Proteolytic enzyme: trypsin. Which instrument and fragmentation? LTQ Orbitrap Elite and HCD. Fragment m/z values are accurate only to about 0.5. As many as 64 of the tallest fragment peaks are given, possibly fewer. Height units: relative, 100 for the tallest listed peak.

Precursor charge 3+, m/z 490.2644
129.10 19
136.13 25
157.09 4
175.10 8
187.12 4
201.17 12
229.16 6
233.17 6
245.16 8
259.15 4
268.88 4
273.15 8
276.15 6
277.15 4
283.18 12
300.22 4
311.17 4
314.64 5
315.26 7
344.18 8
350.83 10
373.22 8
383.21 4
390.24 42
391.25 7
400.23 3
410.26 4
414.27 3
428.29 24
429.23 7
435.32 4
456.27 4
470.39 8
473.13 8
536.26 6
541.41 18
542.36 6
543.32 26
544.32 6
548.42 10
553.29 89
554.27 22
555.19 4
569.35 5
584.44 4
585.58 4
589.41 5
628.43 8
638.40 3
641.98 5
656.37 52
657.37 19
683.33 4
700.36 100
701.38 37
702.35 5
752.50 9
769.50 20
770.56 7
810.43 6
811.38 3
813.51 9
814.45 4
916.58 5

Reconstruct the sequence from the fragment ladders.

Taking the precursor at m/z 490.2644 with its charge of 3+, we get a neutral mass of 1467.771 Da.

Take water plus a proton (19.018) as the start and read the y series from the C-terminus:
y1 175.10: +156.08 = R
y2 276.15: +101.05 = T
y3 390.24: +114.09 = N
y4 553.29: +163.05 = Y
y5 700.36: +147.07 = F
y6 813.51: +113.15 = L/I
Going from the last y ion to the whole peptide (MH+): 655.27 = a gap, not read here

The b series is read from the N-terminus and starts from a proton (1.007):
b2 229.16: +228.15 = tentatively D + L/I, or E + V, or M + P, or N + N, order unknown
b4 414.27: +185.11 = tentatively A + N, or G + K/Q, order unknown
b5 543.32: +129.05 = E
b6 656.37: +113.05 = L/I
b7 769.50: +113.13 = L/I
b8 916.58: +147.08 = F

Combined: (228.15 Da)(185.11 Da)ELLFYNTR. These steps give only the mass of each gap. I and L are not distinguished.

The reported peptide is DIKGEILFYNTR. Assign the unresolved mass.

Gap 228.15 -> DI (228.111)
Gap 185.11 -> KG (185.116)
Calculated mass 1467.772 Da; observed 1467.771 Da.

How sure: confident
Assigned peaks:
- imm. Y, 136.13
- y1-H2O, 157.09
- y1, 175.10
- a2, 201.17
- b2, 229.16
- y2-NH3, 259.15
- y2, 276.15
- y5²⁺, 350.83
- y3-NH3, 373.22
- y3, 390.24
- y3 isotope, 391.25
- b4, 414.27
- y4-NH3, 536.26
- b5, 543.32
- b5 isotope, 544.32
- y4, 553.29
- y4 isotope, 554.27
- a6, 628.43
- b6-H2O, 638.40
- b6, 656.37
- b6 isotope, 657.37
- y5-NH3, 683.33
- y5, 700.36
- y5 isotope, 701.38
- b7, 769.50
- b7 isotope, 770.56
- y6, 813.51
- y6 isotope, 814.45
- b8, 916.58